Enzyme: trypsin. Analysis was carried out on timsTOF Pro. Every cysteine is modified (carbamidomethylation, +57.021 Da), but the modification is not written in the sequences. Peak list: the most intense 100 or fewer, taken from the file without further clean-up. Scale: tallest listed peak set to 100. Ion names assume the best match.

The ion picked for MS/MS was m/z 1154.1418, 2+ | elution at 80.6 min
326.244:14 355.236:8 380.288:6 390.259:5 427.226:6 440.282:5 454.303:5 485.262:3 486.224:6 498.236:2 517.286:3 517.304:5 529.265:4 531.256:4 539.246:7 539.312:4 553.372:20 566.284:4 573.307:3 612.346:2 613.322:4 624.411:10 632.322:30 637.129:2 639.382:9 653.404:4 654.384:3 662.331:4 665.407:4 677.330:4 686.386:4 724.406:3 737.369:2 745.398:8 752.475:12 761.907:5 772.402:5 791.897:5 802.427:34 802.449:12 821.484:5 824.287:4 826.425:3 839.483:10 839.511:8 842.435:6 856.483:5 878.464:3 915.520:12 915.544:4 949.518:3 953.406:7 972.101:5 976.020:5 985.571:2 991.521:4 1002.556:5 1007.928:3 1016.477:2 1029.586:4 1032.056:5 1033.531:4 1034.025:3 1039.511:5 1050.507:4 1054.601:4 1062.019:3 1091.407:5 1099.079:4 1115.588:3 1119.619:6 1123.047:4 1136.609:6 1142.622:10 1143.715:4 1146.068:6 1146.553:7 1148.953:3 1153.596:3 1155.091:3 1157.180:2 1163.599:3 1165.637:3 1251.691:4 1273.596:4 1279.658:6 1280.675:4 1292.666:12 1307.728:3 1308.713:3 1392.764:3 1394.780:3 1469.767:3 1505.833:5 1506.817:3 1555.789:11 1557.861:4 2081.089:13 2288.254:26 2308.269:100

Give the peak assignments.
* 517.30 = y4
* 632.32 = y5 +D
* 745.40 = y6 +L
* 802.43 = y7 +G
* 915.52 = y8 +L
* 1142.62 = y10 +NL
* 1555.79 = y13 +SYY
* 842.44 = y14^2+ +Q
* 991.52 = y17^2+ +QVA
* 2081.09 = y18 +V
* 326.24 = b3 +IIV
* 454.30 = b4 +Q
* 553.37 = b5 +V
* 624.41 = b6 +A
* 752.48 = b7 +Q
* 839.51 = b8 +S
* 1002.56 = b9 +Y
* 1165.64 = b10 +Y
* 1279.66 = b11 +N
* 1392.76 = b12 +L
* 1505.83 = b13 +L
* 1032.06 = y18-H2O^2+
* 821.48 = b8-H2O
* 486.22 = internal LDEQ

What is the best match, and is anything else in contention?
1. IIVQVAQSYYNLLGLDEQLK - 90%

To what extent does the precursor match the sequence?
The expected m/z is 1154.1334, making the error +7.3 ppm.

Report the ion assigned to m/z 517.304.
The ion y4 gives the peak at m/z 517.304; it corresponds to the last 4 residues (EQLK), charge 1+.

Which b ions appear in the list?
b3, b4, b5, b6, b7, b8, b9, b10, b11, b12 and b13.

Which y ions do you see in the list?
y4, y5, y6, y7, y8, y10, y13, y14, y17 and y18.